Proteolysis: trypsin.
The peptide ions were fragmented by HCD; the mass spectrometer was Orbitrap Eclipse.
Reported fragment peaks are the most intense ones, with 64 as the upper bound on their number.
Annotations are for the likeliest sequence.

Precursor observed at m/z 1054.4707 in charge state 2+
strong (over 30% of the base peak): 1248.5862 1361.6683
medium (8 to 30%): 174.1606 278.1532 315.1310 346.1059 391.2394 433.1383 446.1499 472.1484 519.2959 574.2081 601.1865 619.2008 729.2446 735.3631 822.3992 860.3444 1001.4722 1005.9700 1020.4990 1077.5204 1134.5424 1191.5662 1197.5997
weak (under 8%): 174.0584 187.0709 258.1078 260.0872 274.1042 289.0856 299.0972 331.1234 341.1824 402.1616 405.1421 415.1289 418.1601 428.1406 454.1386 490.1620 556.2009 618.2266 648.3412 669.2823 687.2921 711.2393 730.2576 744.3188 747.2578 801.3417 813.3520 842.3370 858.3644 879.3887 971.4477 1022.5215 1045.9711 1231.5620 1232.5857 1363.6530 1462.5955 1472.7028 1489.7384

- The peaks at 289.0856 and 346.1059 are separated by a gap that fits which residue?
  Between the peaks lies a gap of 57.0203, matching glycine (G), for which the residue mass is 57.0215.

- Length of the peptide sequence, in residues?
  21 amino acid residues.

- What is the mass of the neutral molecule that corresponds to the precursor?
  In daltons, 2106.927, from (m/z − 1.00728) × 2.

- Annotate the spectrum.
  174.0584 b1 | 187.0709 int. GE | 258.1078 int. EQ | 260.0872 int. DGS | 274.1042 int. SGE | 278.1532 y2 | 289.0856 b2 | 315.1310 int. GEQ | 331.1234 int. GSGE | 346.1059 b3 | 391.2394 y3 | 402.1616 int. SGEQ | 405.1421 a4 | 415.1289 b4-H2O | 433.1383 b4 | 472.1484 b5-H2O | 490.1620 b5 | 519.2959 y4 | 601.1865 b6-H2O | 619.2008 b6 | 648.3412 y5 | 729.2446 b7-H2O | 735.3631 y6 | 747.2578 b7 | 822.3992 y7 | 842.3370 b8-H2O | 860.3444 b8 | 1020.4990 y9 | 1077.5204 y10 | 1134.5424 y11 | 1191.5662 y12 | 1231.5620 y13-NH3 | 1248.5862 y13 | 1361.6683 y14 | 1472.7028 y15-NH3 | 1489.7384 y15

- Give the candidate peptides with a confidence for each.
  [Acetyl]-MDGSGEQLGGGGPTSSEQIMK
Confidence in the match: fairly confident

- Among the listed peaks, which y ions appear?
  y2, y3, y4, y5, y6, y7, y9, y10, y11, y12, y13, y14 and y15.

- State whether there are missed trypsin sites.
  No site was missed.

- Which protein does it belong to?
  Apoptosis regulator BAX (Bax, A1E3K3), residues 1 to 21.